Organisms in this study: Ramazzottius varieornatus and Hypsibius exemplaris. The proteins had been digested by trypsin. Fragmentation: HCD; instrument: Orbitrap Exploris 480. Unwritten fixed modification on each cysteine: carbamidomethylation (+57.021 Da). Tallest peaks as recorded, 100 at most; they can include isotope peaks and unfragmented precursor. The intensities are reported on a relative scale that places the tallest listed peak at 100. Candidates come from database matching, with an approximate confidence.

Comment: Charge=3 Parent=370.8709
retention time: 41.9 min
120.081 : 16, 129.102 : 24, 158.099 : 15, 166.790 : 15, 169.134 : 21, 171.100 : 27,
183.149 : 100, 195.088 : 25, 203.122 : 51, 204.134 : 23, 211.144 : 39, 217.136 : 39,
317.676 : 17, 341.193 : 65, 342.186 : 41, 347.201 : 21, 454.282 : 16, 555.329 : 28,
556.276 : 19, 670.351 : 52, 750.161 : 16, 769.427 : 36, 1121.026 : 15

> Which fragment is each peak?
y2 +GK 204.134
y3 +H 341.193
y3++ 171.100
y4 +I 454.282
y5 +T 555.329
y6 +D 670.351
y7 +V 769.427
b2 +PI 211.144
b3 +M 342.186
b5 +VD 556.276
y1-H2O 129.102
a2 183.149
HG internal 195.088

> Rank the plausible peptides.
PIMVDTIHGK
Confidence: confident